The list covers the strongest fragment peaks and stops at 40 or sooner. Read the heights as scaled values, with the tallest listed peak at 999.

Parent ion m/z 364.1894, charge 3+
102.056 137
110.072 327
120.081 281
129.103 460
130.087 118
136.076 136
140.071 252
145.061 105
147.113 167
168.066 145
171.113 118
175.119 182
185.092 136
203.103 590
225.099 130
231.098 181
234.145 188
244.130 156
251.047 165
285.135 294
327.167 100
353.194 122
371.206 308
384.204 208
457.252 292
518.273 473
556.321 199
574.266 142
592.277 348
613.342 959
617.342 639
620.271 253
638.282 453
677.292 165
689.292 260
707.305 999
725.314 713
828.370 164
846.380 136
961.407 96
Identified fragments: 147.113 y1; 234.145 y2; 371.206 y3; 518.273 y4; 617.342 y5; 231.098 b2; 129.103 y1-H2O; 130.087 y1-NH3; 353.194 y3-H2O; 203.103 a2; 244.130 internal SGV; 384.204 internal VFH; 102.056 immonium E; 110.072 immonium H; 120.081 immonium F
Peptide: TESGVVFHSK (prob. 99%)
Mods: none
Elemental formula: C48H75N13O16
Calculated mass: 1089.5455 Da
Precursor mass error: +0.8 ppm
Matched intensity: 39%
Bond coverage: 6 of 9
Protein: Flagellum targeting protein kharon1 (Tb10.6k15.1500, Q38A80)
Organism: Trypanosoma brucei
Precursor neutral mass: 1089.546 Da
Stretches of unproven order: T1-E2, S3-V5

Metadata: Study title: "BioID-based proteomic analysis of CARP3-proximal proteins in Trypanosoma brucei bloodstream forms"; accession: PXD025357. The sample originates from Trypanosoma brucei. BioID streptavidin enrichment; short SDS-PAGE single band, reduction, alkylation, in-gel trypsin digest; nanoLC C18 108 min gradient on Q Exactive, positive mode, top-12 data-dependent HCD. Digestion of the proteins employed trypsin. Measured on Q Exactive. Fragment m/z values are singly charged equivalents where a charge could be assigned, and as recorded otherwise.